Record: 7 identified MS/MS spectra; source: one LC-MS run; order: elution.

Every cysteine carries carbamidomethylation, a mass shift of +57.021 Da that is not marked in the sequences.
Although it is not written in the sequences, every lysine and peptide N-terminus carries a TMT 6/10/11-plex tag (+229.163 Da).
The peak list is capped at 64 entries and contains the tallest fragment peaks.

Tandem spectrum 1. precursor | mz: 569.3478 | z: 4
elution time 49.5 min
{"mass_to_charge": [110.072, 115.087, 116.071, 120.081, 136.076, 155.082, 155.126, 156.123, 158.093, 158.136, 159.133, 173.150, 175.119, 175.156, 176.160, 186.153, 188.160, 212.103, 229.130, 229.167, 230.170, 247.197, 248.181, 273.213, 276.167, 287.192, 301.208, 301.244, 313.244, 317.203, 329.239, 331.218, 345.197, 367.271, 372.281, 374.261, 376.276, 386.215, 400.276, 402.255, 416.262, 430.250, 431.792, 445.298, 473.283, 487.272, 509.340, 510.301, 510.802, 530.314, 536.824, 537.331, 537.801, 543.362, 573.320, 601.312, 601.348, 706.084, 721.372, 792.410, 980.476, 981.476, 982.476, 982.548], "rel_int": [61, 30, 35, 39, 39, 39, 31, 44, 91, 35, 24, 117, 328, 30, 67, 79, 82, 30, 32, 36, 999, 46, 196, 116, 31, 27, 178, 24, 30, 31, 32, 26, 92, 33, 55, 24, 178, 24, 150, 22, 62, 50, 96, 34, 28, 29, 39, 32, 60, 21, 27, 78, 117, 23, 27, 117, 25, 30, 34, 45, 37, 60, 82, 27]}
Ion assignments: y1 +K (376.276); y2²⁺ +K (367.271); y3²⁺ +E (431.792); b1 +A (301.208); b2 +E (430.250); b3 +G (487.272); b4 +N (601.312); a1 (273.213); a2 (402.255); a4 (573.320); whole tag (230.170)
Peptide matches:
- AEGNPIKQDEKK at M+1 (confidence 99%)

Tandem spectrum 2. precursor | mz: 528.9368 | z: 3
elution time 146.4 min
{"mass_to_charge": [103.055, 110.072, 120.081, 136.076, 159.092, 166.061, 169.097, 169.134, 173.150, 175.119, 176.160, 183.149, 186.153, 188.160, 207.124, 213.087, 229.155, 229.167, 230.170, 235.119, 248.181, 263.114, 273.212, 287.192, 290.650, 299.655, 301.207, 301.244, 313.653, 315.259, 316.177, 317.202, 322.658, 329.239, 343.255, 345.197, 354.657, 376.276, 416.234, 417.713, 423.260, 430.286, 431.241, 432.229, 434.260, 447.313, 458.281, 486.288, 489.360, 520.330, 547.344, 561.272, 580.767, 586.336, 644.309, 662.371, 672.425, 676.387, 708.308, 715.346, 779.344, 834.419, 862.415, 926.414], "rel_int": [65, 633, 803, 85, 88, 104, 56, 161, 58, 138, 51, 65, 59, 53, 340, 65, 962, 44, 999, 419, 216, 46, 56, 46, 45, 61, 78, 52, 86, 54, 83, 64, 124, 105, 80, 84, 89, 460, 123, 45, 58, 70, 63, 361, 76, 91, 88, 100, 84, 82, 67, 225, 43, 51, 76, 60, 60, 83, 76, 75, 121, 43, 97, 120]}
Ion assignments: y2 +PL (229.155); b1 +S (317.202); b2 +D (432.229); b3 +E (561.272); b4 +M(+15.99) (708.308); b5 +A (779.344); b6 +F (926.414); b8²⁺ +PH (580.767); b4-CH4SO (644.309); b5-CH4SO (715.346); b6-CH4SO (862.415); int. PHPV (431.241); imm. H (110.072); imm. F (120.081); whole tag (230.170)
Peptide matches:
- SDEM(+15.99)AFPHPVPL (confidence 99%)

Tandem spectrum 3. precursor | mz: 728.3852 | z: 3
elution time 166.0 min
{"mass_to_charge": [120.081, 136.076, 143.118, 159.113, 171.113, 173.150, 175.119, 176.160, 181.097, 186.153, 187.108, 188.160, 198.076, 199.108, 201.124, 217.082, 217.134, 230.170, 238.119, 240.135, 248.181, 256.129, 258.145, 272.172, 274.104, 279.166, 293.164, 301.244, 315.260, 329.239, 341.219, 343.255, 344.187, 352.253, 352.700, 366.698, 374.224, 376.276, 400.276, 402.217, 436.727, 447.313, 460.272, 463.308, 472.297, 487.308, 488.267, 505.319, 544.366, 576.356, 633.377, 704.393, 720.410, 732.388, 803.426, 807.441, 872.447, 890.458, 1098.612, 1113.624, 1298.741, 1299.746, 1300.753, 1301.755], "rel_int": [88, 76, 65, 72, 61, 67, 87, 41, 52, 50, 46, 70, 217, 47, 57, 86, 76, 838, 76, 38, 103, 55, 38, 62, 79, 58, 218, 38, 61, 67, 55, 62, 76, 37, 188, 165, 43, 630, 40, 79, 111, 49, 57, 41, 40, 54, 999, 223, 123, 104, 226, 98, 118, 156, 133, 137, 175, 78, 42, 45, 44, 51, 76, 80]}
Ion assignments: y1 +K (376.276); y2 +E (505.319); y3 +A (576.356); y4 +G (633.377); y5 +S (720.410); y6 +S (807.441); b2 +GS (374.224); b3 +N (488.267); b5 +PF (732.388); b6 +A (803.426); b7 +S (890.458); y2-H2O (487.308); b7-H2O (872.447); a3 (460.272); a5 (704.393); int. GI-CO (143.118); int. SV-CO (159.113); int. GI (171.113); int. SV (187.108); int. VT (201.124); int. TD (217.082); int. ASV-H2O (240.135); int. ASV (258.145); int. TDG (274.104); imm. F (120.081); whole tag (230.170)
Peptide matches:
- GSNPFASVTDGISSGAEK at M+1 (confidence 99%)

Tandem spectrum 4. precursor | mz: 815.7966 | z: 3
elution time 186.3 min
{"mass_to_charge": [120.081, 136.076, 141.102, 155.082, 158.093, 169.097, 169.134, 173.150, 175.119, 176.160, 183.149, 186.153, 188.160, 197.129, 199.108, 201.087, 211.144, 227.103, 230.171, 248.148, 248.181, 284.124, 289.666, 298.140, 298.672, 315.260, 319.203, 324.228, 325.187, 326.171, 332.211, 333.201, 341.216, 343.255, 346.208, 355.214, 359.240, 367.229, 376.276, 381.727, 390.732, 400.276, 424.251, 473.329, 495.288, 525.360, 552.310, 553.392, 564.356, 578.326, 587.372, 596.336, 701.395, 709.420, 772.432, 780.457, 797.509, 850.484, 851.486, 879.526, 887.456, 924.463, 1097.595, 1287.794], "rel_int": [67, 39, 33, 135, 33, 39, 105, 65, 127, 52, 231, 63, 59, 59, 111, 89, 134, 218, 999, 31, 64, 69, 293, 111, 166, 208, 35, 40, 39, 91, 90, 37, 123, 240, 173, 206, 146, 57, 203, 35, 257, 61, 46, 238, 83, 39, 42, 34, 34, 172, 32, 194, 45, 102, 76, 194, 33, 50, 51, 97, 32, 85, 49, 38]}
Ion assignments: y1 +R (175.119); y3 +AL (359.240); y7 (701.395); y8 +A (772.432); y9 +D (887.456); y11 +PL (1097.595); b1 +H (367.229); b2 +G (424.251); b3 +A (495.288); b3²⁺ (248.148); b4 +T (596.336); b4²⁺ (298.672); b5 +L (709.420); b5²⁺ (355.214); b6 +A (780.457); b6²⁺ (390.732); b7 +V (879.526); y1-NH3 (158.093); b4-H2O (578.326); b4-H2O²⁺ (289.666); b5-H2O²⁺ (346.208); b6-H2O²⁺ (381.727); int. GPE (284.124); int. PEA (298.140); int. PLD (326.171); int. AVIG (341.216); whole tag (230.171)
Peptide matches:
- HGATLAVIGPEAPLDAGVADALR at M+2 (confidence 99%)

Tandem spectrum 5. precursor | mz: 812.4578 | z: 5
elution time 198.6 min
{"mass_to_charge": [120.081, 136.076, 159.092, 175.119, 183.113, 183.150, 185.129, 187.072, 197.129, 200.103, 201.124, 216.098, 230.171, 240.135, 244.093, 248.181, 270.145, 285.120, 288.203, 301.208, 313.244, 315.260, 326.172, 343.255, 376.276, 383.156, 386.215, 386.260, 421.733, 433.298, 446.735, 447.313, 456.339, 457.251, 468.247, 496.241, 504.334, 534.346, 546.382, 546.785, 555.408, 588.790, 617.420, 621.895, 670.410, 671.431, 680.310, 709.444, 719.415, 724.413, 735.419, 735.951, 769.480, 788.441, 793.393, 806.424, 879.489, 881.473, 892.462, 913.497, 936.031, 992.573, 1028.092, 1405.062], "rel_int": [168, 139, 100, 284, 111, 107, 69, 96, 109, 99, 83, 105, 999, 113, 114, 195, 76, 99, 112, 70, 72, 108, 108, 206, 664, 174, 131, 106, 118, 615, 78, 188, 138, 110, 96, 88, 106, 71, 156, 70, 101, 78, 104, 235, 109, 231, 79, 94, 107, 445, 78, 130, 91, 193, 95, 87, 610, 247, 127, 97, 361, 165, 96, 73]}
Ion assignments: y1 +K (376.276); y2 +A (447.313); y3 +S (534.346); y6 +GGS (735.419); y10²⁺ (724.413); y12²⁺ +GA (788.441); y14²⁺ +GE (881.473); b1 +L (343.255); b2 +L (456.339); b3 +V (555.408); b8²⁺ (621.895); b9²⁺ +V (671.431); b10²⁺ +E (735.951); b13²⁺ +GDD (879.489); b14²⁺ +L (936.031); b15²⁺ +L (992.573); b16²⁺ +A (1028.092); a1 (315.260); int. SAG (216.098); int. AGD (244.093); whole tag (230.171)
Peptide matches:
- LLVSAGDKVEGDDLLAQIGEGAPKEEGGSSAK at M+1 (confidence 99%)

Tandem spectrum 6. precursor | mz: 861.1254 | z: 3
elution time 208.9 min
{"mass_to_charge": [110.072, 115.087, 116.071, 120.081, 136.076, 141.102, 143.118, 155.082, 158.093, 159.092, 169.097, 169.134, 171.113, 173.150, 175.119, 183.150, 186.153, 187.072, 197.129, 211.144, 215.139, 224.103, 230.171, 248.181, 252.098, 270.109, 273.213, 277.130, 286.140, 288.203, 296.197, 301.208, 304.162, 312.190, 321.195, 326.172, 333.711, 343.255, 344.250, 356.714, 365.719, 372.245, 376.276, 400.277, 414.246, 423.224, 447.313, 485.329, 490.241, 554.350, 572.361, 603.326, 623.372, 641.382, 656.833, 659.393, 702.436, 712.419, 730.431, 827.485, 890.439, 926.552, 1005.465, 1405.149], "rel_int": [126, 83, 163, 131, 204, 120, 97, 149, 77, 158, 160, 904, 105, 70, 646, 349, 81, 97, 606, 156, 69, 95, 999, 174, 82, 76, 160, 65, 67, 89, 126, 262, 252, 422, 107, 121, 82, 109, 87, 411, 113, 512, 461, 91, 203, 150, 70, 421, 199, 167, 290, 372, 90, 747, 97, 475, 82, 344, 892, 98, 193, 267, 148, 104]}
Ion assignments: y1 +R (175.119); y2 +E (304.162); y3 +W (490.241); y4 +L (603.326); y7 +TAD (890.439); y8 +D (1005.465); y11²⁺ +PPL (656.833); b1 +A (301.208); b2 +A (372.245); b3 +L (485.329); b4 +S (572.361); b5 +S (659.393); b6 +A (730.431); b7 +P (827.485); b8 +V (926.552); y1-NH3 (158.093); b4-H2O (554.350); b5-H2O (641.382); b6-H2O (712.419); a1 (273.213); a2 (344.250); a6 (702.436); int. AP-CO (141.102); int. VA-CO (143.118); int. GP (155.082); int. AP (169.097); int. PV-CO (169.134); int. VA (171.113); int. PL-CO (183.150); int. AD (187.072); int. PV (197.129); int. PL (211.144); int. DGP (270.109); int. VAD (286.140); int. PVV (296.197); int. PLD (326.172); int. PPLD (423.224); imm. W (159.092); whole tag (230.171)
Peptide matches:
- AALSSAPVVADGPPLDTADLWER at M+1 (confidence 99%)

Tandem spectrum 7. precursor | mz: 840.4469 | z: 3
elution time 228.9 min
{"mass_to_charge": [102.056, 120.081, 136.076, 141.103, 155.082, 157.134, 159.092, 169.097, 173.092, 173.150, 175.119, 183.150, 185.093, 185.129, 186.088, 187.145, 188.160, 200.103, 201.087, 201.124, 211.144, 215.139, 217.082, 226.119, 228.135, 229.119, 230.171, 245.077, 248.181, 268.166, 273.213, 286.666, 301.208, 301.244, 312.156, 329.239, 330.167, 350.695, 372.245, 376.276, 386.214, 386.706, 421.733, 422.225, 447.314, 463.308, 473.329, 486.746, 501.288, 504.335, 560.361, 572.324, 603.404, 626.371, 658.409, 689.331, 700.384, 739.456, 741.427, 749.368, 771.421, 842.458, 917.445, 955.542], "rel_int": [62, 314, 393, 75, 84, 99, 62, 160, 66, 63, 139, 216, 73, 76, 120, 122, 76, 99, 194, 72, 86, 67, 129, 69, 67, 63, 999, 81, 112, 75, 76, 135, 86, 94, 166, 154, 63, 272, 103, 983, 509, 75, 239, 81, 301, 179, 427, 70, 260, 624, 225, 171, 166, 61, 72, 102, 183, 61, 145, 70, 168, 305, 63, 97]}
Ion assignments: y1 +K (376.276); y2 +A (447.314); y3 +G (504.335); y4 +V (603.404); b1 +A (301.208); b2 +A (372.245); b3 +E (501.288); b4 +A (572.324); b5 +Q (700.384); b6 +A (771.421); b7 +A (842.458); b8 +L (955.542); a1 (273.213); int. VGA (228.135); int. LDT-H2O (312.156); int. LDT (330.167); imm. E (102.056); whole tag (230.171)
Peptide matches:
- AAEAQAALDTINAAMDEVGAK at M+1 (confidence 95%)

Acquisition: The sample was prepared from Emiliania huxleyi. Peptides were produced with trypsin as the protease. Precursors were fragmented using HCD; instrument: Q Exactive HF.